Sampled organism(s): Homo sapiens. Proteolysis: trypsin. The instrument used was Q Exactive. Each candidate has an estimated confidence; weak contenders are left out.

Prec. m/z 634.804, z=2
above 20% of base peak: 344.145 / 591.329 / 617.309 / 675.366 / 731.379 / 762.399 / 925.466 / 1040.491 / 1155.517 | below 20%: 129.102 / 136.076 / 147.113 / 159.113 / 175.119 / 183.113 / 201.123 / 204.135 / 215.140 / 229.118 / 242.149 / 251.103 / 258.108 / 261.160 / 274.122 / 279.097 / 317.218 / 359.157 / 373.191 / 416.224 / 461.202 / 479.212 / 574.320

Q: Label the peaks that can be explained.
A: [(129.102, "y1-H2O"), (136.076, "Y immonium"), (147.113, "y1"), (201.123, "a2"), (204.135, "y2"), (229.118, "b2"), (251.103, "internal YS"), (258.108, "internal QE"), (279.097, "internal N[Deamidated]Y"), (317.218, "y3"), (344.145, "b3"), (359.157, "internal TQE"), (373.191, "y7-NH3 2+"), (574.320, "y5"), (675.366, "y6"), (762.399, "y7"), (925.466, "y8"), (1040.491, "y9"), (1155.517, "y10")]

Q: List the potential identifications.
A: LDN[Deamidated]YSTQELGK, very strong

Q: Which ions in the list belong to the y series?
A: y1, y2, y3, y5, y6, y7, y8, y9 and y10.

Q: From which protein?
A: 5'-nucleotidase (NT5E, P21589), residues 331 to 341.

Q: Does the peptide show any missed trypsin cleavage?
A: Missed sites: 0.

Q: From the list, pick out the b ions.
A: b2 and b3.